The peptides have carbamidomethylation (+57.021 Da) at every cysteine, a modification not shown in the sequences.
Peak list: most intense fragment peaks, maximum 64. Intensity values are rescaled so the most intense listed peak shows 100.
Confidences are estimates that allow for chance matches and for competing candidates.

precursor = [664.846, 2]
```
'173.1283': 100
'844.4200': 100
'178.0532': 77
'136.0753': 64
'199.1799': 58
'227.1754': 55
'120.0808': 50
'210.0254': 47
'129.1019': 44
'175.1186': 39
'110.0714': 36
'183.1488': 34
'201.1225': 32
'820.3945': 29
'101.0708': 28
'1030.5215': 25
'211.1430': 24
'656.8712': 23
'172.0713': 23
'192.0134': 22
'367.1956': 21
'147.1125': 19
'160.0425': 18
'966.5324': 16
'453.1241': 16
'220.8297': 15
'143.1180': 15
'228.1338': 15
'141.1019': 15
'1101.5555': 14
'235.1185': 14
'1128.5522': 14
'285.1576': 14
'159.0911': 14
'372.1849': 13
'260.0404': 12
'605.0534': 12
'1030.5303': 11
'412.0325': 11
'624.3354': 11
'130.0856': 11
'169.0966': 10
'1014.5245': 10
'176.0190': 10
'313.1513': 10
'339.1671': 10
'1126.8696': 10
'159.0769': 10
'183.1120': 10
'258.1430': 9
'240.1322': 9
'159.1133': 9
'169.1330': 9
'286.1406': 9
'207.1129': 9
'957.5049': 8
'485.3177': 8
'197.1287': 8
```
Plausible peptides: {"SLNGIGYSGIGYK": 0.99}
PTMs: none
Molecular formula: C60H93N15O19
Monoisotopic mass: 1327.6772 Da
Matched intensity: 37%
Residues the ladder does not order: S1-L2, G6-Y7, S8-I10, G11-Y12
Annotated peaks:
y1-H2O+: 129.1019
y1-NH3+: 130.0856
Y immonium: 136.0753
y1+: 147.1125
a2+: 173.1283
b2-H2O+: 183.1120
b2+: 201.1225
internal GIG: 228.1338
internal SGI-H2O: 240.1322
internal SGI: 258.1430
internal LNG: 285.1576
y3+: 367.1956
b4+: 372.1849
y6+: 624.3354
y8+: 844.4200
y9+: 957.5049
y10+: 1014.5245
y11+: 1128.5522

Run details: Digest: trypsin. The mass spectrometer was Orbitrap Fusion. Multiply charged fragments may be listed at their singly charged m/z, since the data were charge-deconvoluted.